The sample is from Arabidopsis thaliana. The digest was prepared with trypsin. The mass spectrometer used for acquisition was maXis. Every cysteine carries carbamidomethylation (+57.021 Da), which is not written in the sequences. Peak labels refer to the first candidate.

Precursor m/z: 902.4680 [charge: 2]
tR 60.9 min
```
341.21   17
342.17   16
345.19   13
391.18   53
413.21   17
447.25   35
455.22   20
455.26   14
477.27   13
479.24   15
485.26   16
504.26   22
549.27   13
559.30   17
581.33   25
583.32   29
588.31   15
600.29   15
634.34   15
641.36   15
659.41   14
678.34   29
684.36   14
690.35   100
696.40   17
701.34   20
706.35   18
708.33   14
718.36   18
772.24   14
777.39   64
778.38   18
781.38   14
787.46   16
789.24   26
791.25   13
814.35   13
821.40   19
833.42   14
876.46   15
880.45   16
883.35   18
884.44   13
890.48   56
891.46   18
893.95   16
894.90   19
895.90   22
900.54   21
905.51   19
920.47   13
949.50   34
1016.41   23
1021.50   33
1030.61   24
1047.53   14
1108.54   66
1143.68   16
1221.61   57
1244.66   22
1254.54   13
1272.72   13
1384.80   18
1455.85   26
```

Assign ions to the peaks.
341.21 (b3), 342.17 (int LNN), 391.18 (y3), 455.26 (b4), 504.26 (y4), 583.32 (b5), 690.35 (y5), 696.40 (b6), 821.40 (y6), 893.95 (precursor-NH3^2), 1021.50 (y8), 1108.54 (y9), 1221.61 (y10)

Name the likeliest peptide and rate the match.
ILNNQLSSLMWIDEK
Confidence in the match: 99%

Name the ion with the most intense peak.
The peak at m/z 690.35 is the ion y5, which here means the last 5 residues (WIDEK), charge 1+.